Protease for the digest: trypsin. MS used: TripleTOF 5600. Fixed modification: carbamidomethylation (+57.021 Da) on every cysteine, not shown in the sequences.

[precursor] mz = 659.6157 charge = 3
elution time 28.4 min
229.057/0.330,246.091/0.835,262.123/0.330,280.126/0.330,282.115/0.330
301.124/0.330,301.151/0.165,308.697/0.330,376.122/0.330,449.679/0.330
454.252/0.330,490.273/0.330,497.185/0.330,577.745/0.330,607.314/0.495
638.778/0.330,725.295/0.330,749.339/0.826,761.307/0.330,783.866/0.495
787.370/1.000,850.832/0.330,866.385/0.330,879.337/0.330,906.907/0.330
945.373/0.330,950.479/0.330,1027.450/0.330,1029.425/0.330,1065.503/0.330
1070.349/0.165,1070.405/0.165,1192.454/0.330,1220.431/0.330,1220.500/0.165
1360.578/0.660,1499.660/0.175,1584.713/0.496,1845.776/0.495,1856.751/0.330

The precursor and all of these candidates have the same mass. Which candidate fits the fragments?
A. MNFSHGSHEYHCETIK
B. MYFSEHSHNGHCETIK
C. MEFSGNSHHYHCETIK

Answer: A
b and y ions with a match: 9 for A, 2 for B and 2 for C.

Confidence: 99%
Annotated peaks: y6 787.37; b2 246.09; y12++ 749.34; y11 1360.58; y13 1584.71; y15 1845.78; b8++ 449.68; b7 761.31; y14++ 866.39